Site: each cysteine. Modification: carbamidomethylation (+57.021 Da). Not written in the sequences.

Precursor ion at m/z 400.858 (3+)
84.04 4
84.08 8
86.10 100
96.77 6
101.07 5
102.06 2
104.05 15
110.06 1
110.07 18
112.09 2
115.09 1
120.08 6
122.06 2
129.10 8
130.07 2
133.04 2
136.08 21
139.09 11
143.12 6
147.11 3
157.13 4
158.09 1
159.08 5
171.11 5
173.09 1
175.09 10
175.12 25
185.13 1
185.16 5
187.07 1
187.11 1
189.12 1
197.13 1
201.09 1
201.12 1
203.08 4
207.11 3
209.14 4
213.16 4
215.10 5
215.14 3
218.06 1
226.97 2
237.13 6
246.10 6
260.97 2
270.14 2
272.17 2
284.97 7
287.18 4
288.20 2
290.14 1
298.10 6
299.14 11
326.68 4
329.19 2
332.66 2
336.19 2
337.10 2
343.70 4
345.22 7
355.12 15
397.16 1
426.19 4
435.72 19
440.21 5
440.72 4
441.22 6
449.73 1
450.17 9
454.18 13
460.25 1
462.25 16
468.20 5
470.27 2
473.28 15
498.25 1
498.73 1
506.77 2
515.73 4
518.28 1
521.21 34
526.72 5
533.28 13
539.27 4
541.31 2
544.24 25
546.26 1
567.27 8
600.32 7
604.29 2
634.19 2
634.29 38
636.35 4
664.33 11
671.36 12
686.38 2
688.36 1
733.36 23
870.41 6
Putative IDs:
1) LGCHVIACDR [80%]
2) IGCHVIACDR [15%]
Observed mass: 1199.552 Da
Peak identities (best match): 175.12 is y1 | 290.14 is y2 | 450.17 is y3 | 521.21 is y4 | 634.29 is y5 | 733.36 is y6 | 435.72 is y7 2+ | 515.73 is y8 2+ | 544.24 is y9 2+ | 171.11 is b2 | 468.20 is b4 | 567.27 is b5 | 158.09 is y1-NH3 | 143.12 is a2 | 440.21 is a4 | 539.27 is a5 | 157.13 is IA-CO internal | 185.13 is IA internal | 185.16 is VI-CO internal | 209.14 is HV-CO internal | 213.16 is VI internal | 218.06 is GC internal | 237.13 is HV internal | 298.10 is CH internal | 355.12 is GCH internal | 397.16 is CHV internal | 454.18 is GCHV internal | 86.10 is immonium L/I | 110.07 is immonium H | 112.09 is immonium R-NH3 | 133.04 is immonium C(cam)

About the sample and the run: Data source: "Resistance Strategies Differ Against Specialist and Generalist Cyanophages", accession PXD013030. Sample conditions: organism: Synechococcus; treatment: cyanophage infection. The digest was prepared with trypsin. The peptide ions were fragmented by HCD; the mass spectrometer was Q Exactive.